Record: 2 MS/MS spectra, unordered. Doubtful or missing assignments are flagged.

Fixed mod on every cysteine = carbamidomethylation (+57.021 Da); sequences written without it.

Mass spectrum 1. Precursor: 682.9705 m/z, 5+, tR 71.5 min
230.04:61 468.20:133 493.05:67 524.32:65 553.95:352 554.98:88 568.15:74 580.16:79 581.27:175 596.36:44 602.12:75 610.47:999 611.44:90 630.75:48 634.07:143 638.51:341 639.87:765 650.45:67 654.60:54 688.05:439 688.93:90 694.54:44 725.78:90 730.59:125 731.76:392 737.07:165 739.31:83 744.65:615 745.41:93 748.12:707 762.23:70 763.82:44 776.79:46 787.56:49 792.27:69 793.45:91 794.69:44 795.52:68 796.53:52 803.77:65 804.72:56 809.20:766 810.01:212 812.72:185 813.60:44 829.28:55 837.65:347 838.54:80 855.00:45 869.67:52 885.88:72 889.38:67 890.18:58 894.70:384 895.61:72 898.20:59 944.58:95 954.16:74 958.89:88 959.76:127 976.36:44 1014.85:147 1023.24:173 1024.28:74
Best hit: IQ(deam)VRLGEHNINVLEGNEQFIDAANIIKHPK - tentative, 40% / IQVRLGEHN(deam)INVLEGNEQFIDAANIIKHPK - doubtful, 30% / IQVRLGEHNIN(deam)VLEGNEQFIDAANIIKHPK - doubtful, 20%
The peaks do not settle the modification site.
Assignments, taking the likeliest candidate:
ion	m/z
y10++	553.95
y11++	610.47
y13++	748.12
y14++	812.72
y15++	869.67
y16++	898.20
b8++	468.20
b10++	581.27
b11++	638.51
b12++	688.05
b13++	744.65
b14++	809.20
b15++	837.65
b16++	894.70
b17++	958.89
b17+++	639.87
b18++	1023.24
b19+++	731.76
b6-H2O	650.45

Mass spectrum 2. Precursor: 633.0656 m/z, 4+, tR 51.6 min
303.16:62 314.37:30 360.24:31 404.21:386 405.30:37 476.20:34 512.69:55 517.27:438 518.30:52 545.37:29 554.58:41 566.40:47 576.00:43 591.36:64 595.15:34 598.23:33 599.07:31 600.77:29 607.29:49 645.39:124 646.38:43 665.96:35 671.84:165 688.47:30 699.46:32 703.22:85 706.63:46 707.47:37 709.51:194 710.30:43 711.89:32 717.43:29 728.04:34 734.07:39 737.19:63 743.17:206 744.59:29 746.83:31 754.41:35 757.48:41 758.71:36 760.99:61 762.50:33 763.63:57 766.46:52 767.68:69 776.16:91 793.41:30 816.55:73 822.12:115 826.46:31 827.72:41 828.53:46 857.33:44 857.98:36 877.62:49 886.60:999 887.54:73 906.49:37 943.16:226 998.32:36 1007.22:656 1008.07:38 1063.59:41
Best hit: SKAEAESLYQS(fo)KYEELQITAGR - leaning, 70% / SKAEAESLYQSK(fo)YEELQITAGR - doubtful, 15%
The peaks do not settle the modification site.
Assignments, taking the likeliest candidate:
ion	m/z
y3	303.16
y4	404.21
y5	517.27
y6	645.39
y12++	711.89
y13++	776.16
b7	703.22
b8	816.55
b13++	757.48
b14++	822.12
b15++	886.60
b16++	943.16
b17++	1007.22
b17+++	671.84
b18++	1063.59
b18+++	709.51
b19+++	743.17
b6-H2O	598.23
y4 isotope	405.30
y5 isotope	518.30
y6 isotope	646.38

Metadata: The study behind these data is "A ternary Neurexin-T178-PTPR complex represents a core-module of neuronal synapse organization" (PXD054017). Organisms in this study: Mus musculus and Rattus norvegicus. Digest: trypsin. Precursors were fragmented using CID. Fragment tolerance: 0.5 m/z.